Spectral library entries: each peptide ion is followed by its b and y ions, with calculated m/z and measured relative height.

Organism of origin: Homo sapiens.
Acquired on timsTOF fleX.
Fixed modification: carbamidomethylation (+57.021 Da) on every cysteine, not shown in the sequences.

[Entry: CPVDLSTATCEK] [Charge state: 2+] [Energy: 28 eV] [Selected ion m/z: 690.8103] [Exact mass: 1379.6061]
    mass/charge    Relative (%)           label
      1234.5078              42             b11
      1123.5299              56             y10
      1024.4615              31              y9
       945.4346              47              b9
       909.4346              41              y8
       796.3505             100              y7
       773.3498              15              b7
       709.3185              37              y6
       585.2701              47              b5
       537.2337              29              y4
       472.1860              36              b4
       436.1860              48              y3
       357.1591              55              b3
//

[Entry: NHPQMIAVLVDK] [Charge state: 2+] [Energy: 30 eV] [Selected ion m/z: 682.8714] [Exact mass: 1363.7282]
    mass/charge    Relative (%)           label
      1113.6337              51             y10
       891.4506              36              b8
       888.5223              48              y8
       792.3821              64              b7
       644.3978             100              y6
       573.3607              10              y5
//

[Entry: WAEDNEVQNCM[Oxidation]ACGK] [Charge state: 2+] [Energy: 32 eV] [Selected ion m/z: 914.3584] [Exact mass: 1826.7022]
    mass/charge    Relative (%)           label
      1083.4380              39              y9
       984.3696              71              y8
       856.3110              12              y7
       844.3472             100              b7
       745.2787              99              b6
       742.2681              48              y6
//

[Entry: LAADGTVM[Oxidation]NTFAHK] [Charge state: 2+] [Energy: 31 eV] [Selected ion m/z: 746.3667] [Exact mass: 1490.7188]
    mass/charge    Relative (%)           label
      1307.6049              23             y12
      1121.5408              41             y10
      1064.5193              58              y9
       963.4717              50              y8
       864.4033              84              y7
       775.3655              74              b8
       717.3679              46              y6
       628.3301              93              b7
       603.3250              59              y5
       529.2617              90              b6
       502.2773              49              y4
       428.2140             100              b5
       371.1925              71              b4
       355.2088              94              y3
//

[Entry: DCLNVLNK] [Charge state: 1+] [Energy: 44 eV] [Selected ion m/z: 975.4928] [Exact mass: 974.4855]
    mass/charge    Relative (%)           label
       860.4658              53              y7
       829.3873              63              b7
       715.3444              71              b6
       602.2603             100              b5
       587.3511              87              y5
       503.1919              58              b4
       473.3082              29              y4
       374.2398              30              y3
//

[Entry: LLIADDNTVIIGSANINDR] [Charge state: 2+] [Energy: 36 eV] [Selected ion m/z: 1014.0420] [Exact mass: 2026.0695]
    mass/charge    Relative (%)           label
      1272.6907              14             y12
      1072.5746              75             y10
      1068.5935              86             b10
       959.4905             100              y9
       846.4064              49              y8
       631.3158              91              y5
       340.2595              32              b3
//

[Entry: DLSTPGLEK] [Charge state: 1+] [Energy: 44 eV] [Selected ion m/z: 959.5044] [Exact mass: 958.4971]
    mass/charge    Relative (%)           label
       731.3934              28              y7
       684.3563              46              b7
       644.3614              66              y6
       543.3137              42              y5
       389.2395             100              y3
//

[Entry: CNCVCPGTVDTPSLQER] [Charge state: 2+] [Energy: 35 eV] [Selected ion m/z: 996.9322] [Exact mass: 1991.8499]
    mass/charge    Relative (%)           label
      1689.7029               4             b15
      1459.6846              28             y13
      1361.5283               6             b12
      1299.6539              26             y12
      1202.6012              50             y11
      1163.4279              26             b10
      1145.5797              13             y10
      1048.4009              29              b9
      1044.5320              20              y9
       949.3325              12              b8
       945.4636              22              y8
       848.2848               4              b7
       830.4366               6              y7
       729.3890              28              y6
       694.2106             100              b5
       534.1799              28              b4
       435.1115              38              b3
       432.2201              41              y3
       304.1616              43              y2
//